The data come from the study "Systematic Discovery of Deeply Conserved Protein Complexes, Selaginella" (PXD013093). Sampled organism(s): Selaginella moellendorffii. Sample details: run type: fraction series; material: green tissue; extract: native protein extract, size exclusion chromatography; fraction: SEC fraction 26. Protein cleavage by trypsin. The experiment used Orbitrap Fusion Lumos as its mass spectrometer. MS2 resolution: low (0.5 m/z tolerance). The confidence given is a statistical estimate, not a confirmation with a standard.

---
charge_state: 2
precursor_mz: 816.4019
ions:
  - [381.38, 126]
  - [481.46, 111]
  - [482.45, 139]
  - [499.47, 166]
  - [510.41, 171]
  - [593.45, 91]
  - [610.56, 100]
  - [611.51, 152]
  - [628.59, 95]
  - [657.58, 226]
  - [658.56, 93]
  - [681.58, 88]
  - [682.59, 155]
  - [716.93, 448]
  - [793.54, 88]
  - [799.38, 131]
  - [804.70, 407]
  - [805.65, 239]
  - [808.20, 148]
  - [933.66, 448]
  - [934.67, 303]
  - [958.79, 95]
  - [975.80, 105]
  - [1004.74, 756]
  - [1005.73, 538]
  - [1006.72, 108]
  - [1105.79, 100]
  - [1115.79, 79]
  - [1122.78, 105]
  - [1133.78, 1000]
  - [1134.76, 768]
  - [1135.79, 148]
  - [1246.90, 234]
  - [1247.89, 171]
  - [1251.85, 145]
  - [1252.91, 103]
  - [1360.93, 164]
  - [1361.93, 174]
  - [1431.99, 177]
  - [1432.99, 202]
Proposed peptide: SIANLEAEFFESFK (99%)
Modifications: none | Calculated mass: 1630.7879 Da | Precursor error: +0.8 ppm | Explained intensity: 85% | Backbone bonds with an ion: 10 of 13 | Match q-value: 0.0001 | Precursor neutral mass: 1630.789 Da | Order not fixed by the main ion series: S1-I2, S12-K14
Identified fragments:
| m/z | ion |
|---|---|
| 381.38 | y3 |
| 481.46 | b5-H2O |
| 482.45 | b5-NH3 |
| 499.47 | b5 |
| 510.41 | y4 |
| 610.56 | b6-H2O |
| 611.51 | b6-NH3 |
| 628.59 | b6 |
| 657.58 | y5 |
| 658.56 | y5 M+1 |
| 681.58 | b7-H2O |
| 682.59 | b7-NH3 |
| 804.70 | y6 |
| 805.65 | y6 M+1 |
| 933.66 | y7 |
| 934.67 | y7 M+1 |
| 958.79 | b9-NH3 |
| 975.80 | b9 |
| 1004.74 | y8 |
| 1005.73 | y8 M+1 |
| 1105.79 | b10-NH3 |
| 1115.79 | y9-H2O |
| 1122.78 | b10 |
| 1133.78 | y9 |
| 1134.76 | y9 M+1 |
| 1246.90 | y10 |
| 1247.89 | y10 M+1 |
| 1251.85 | b11 |
| 1252.91 | b11 M+1 |
| 1360.93 | y11 |
| 1361.93 | y11 M+1 |
| 1431.99 | y12 |